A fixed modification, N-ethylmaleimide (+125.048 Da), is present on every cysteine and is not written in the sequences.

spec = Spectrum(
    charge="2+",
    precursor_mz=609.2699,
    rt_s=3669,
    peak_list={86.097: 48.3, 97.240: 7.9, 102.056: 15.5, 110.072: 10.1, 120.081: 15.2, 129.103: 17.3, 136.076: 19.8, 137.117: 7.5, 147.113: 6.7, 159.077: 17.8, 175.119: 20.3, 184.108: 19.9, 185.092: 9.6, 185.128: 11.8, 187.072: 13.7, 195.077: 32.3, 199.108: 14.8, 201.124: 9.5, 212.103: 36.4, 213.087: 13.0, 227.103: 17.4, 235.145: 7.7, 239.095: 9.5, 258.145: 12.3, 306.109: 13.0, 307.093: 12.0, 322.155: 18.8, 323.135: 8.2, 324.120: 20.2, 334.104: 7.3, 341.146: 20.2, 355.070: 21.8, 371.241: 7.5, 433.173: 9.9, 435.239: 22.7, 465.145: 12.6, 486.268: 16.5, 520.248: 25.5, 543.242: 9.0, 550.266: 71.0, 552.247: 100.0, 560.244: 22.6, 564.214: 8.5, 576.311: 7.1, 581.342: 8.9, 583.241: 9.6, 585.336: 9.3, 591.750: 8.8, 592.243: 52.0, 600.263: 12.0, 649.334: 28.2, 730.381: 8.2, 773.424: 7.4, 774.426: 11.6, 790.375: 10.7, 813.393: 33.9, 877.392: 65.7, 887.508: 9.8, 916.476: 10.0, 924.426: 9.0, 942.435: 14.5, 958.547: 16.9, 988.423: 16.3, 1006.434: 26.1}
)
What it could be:
1. NPECVDIM[+15.9949]R (prob. 0.99)
Monoisotopic mass: 1216.5216 Da
Bonds covered: 8 of 8
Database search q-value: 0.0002
Organism: Drosophila melanogaster
Labelled peaks:
| m/z | ion |
|---|---|
| 86.097 | immonium L/I |
| 102.056 | immonium E |
| 175.119 | y1 |
| 184.108 | a2 |
| 195.077 | b2-NH3 |
| 199.108 | internal PE-CO |
| 212.103 | b2 |
| 227.103 | internal PE |
| 322.155 | y2 |
| 323.135 | b3-H2O |
| 324.120 | b3-NH3 |
| 341.146 | b3 |
| 371.241 | y3-CH4SO |
| 435.239 | y3 |
| 486.268 | y4-CH4SO |
| 520.248 | y8-CH4SO++ |
| 543.242 | y8-H2O++ |
| 550.266 | y4 |
| 552.247 | y8++ |
| 585.336 | y5-CH4SO |
| 600.263 | p-H2O++ |
| 649.334 | y5 |
| 813.393 | y6-CH4SO |
| 877.392 | y6 |
| 942.435 | y7-CH4SO |
| 988.423 | y7-H2O |
| 1006.434 | y7 |

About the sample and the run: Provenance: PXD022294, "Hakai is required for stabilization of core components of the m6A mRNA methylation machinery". The sample was taken from Drosophila melanogaster. Digestion of the proteins employed trypsin. MS2 spectra: HCD, acquired on Q Exactive Plus.